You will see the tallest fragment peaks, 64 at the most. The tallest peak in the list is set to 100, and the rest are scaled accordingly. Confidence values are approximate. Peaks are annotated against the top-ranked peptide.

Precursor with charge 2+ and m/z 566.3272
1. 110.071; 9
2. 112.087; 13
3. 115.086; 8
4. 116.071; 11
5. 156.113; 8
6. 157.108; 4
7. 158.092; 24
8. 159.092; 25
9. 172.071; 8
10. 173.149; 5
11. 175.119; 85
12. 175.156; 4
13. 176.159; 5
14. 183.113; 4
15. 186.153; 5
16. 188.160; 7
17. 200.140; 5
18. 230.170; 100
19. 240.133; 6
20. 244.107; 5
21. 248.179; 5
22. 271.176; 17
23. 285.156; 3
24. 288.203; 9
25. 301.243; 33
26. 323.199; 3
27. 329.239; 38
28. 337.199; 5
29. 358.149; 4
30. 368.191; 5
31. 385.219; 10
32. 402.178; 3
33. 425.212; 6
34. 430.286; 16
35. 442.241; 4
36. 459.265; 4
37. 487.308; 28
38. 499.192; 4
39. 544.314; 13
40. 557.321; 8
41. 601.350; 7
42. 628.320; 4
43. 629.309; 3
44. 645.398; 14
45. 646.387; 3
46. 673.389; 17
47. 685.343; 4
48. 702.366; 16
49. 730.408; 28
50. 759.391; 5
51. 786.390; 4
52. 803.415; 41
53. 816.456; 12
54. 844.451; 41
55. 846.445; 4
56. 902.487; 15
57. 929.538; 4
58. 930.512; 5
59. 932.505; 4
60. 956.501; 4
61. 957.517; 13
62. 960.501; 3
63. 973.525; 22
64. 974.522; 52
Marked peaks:
m/z 175.119: y1 +R
m/z 288.203: y2 +L
m/z 459.265: y4 +GN
m/z 702.366: y6 +GW
m/z 803.415: y7 +T
m/z 329.239: b1 +(+229.16)-V
m/z 430.286: b2 +T
m/z 487.308: b3 +G
m/z 673.389: b4 +W
m/z 730.408: b5 +G
m/z 844.451: b6 +N
m/z 157.108: y1-18
m/z 158.092: y1-17
m/z 271.176: y2-17
m/z 385.219: y3-17
m/z 442.241: y4-17
m/z 628.320: y5-17
m/z 685.343: y6-17
m/z 786.390: y7-17
m/z 301.243: a1
m/z 816.456: a6
m/z 557.321: parent-18^2
m/z 172.071: internal GN
m/z 244.107: internal GW
m/z 285.156: internal GNL
m/z 358.149: internal WGN
m/z 402.178: internal TGWG
m/z 112.087: immonium R-17
m/z 159.092: immonium W
m/z 230.170: intact tag
Proposed peptides: {"(+229.16)-VTGWGNLR": "confident"}
Chemical formula: C48[13C]4H83N14[15N]O13
Monoisotopic mass: 1130.6399 Da
Matched intensity: 69%
Bonds covered: 7 of 7
Source protein: Prothrombin (F2, A0A8C0SEK6)
Protein positions: 515-522

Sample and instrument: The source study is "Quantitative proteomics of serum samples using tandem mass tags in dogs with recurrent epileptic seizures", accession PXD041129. Organism(s): Canis lupus. Conditions of this sample: material: serum. Proteolytic enzyme: trypsin. Data were collected on Q Exactive.